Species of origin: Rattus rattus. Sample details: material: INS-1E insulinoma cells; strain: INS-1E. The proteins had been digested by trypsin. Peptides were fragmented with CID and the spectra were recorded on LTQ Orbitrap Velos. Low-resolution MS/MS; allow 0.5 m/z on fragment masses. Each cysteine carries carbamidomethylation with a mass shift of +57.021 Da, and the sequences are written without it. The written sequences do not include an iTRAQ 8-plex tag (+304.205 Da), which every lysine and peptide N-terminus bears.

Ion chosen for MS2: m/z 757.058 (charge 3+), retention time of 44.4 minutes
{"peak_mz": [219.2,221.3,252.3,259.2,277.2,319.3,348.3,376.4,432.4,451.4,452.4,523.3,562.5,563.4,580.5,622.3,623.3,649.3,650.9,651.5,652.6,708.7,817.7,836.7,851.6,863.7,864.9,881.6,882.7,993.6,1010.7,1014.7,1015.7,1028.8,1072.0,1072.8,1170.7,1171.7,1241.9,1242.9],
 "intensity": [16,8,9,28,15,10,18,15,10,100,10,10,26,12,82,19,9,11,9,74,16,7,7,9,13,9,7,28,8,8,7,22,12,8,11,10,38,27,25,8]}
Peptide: AFVDNYGVAM[Oxidation]ETAEK - 0.99
PTMs: oxidation on M10
Monoisotopic mass: 2268.1558 Da
Intensity explained: 75%
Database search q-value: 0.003
Protein match: Breakpoint cluster region protein (Bcr, F1LXF1)
Observed mass: 2268.152 Da
Interpreted peaks:
348.3 → a1
376.4 → b1
451.4 → y1
452.4 → y1 isotope
523.3 → b2
562.5 → y2-H2O
563.4 → y2-H2O isotope
580.5 → y2
651.5 → y3
652.6 → y3 isotope
836.7 → b13-H2O++
851.6 → b5
863.7 → y5-H2O
881.6 → y5
882.7 → y5 isotope
1010.7 → y6-H2O
1014.7 → b6
1015.7 → b6 isotope
1028.8 → y6
1170.7 → b8
1171.7 → b8 isotope
1241.9 → b9
1242.9 → b9 isotope